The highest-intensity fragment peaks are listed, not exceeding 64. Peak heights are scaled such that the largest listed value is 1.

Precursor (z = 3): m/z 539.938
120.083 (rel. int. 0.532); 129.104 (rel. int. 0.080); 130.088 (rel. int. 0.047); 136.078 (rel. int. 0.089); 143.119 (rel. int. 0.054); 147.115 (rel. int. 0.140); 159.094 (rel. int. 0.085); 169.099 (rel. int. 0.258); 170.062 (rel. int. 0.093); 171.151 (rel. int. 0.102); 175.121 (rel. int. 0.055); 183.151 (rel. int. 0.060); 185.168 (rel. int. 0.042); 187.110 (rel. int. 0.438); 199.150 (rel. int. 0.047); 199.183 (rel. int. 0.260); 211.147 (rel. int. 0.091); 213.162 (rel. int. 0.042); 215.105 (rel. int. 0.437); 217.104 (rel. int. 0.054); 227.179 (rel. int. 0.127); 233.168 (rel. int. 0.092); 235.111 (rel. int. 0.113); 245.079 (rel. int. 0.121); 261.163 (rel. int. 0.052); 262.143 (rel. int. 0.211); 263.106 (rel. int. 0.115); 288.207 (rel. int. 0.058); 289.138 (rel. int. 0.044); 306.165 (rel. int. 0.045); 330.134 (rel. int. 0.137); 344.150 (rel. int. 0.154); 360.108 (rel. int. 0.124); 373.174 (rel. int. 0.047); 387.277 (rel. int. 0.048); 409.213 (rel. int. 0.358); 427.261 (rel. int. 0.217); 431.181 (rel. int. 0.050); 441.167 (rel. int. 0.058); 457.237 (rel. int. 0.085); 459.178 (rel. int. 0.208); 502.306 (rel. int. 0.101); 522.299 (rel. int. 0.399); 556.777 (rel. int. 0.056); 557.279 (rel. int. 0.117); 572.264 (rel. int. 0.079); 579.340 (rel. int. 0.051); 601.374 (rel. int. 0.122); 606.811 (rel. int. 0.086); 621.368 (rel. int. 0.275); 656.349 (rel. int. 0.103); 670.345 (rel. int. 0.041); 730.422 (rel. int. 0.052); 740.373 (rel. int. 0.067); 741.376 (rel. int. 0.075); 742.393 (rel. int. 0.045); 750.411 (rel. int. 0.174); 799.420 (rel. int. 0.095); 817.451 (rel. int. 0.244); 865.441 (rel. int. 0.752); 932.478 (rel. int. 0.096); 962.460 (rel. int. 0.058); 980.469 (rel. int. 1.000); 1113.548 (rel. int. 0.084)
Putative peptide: unknown
Precursor neutral mass: 1616.792 Da

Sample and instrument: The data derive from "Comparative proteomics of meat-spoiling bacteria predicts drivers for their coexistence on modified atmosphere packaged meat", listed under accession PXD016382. Recorded for this sample: material: bacterial cells; medium: meat simulation medium; time: exponential growth phase. Digestion was done with trypsin. The fragmentation method was HCD, and the measurements were made on Q Exactive HF-X.